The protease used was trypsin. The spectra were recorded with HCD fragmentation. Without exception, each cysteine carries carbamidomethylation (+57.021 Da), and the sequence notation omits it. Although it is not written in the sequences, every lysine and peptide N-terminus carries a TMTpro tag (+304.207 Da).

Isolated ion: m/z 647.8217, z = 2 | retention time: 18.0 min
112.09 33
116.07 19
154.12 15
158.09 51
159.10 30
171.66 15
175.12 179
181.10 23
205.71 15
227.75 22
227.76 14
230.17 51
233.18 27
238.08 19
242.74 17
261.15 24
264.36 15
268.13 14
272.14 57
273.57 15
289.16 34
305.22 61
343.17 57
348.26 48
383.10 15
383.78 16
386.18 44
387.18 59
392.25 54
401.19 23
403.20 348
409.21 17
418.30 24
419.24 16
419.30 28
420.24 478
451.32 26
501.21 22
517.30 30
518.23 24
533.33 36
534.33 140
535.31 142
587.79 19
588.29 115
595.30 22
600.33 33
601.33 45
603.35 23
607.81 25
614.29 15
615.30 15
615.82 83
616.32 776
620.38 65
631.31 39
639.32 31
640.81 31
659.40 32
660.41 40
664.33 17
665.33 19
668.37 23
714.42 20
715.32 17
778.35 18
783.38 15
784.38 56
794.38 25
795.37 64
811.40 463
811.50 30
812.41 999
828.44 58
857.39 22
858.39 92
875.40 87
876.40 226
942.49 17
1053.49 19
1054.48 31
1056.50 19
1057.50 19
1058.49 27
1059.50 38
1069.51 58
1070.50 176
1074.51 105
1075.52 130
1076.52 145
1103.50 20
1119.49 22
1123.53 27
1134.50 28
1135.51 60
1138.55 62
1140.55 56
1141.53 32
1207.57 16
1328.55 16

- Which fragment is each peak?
  175.12	y1 +R
289.16	y2 +N
403.20	y3 +N
518.23	y4 +D
631.31	y5 +I
778.35	y6 +M[Oxidation]
875.40	y7 +P
420.24	b1 +D
517.30	b2 +P
664.33	b3 +M[Oxidation]
158.09	y1-NH3
272.14	y2-NH3
386.18	y3-NH3
501.21	y4-NH3
614.29	y5-NH3
811.40	y7-CH4SO
857.39	y7-H2O
600.33	b3-CH4SO
828.44	b5-CH4SO
942.49	b6-CH4SO
1103.50	b7-NH3
392.25	a1
615.82	precursor-CH4SO^2
112.09	imm R-NH3
305.22	cleaved tag

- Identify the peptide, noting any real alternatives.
  DPM[Oxidation]IDNNR
ID confidence: 0.99

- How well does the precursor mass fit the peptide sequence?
  Calculation gives m/z 647.8227, hence an error of -1.5 ppm.

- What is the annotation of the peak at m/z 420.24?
  The peak at m/z 420.24 is the ion b1, which here means the first residue (D), charge 1+.

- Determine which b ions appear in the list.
  b1, b2 and b3.

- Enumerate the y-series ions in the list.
  y1, y2, y3, y4, y5, y6 and y7.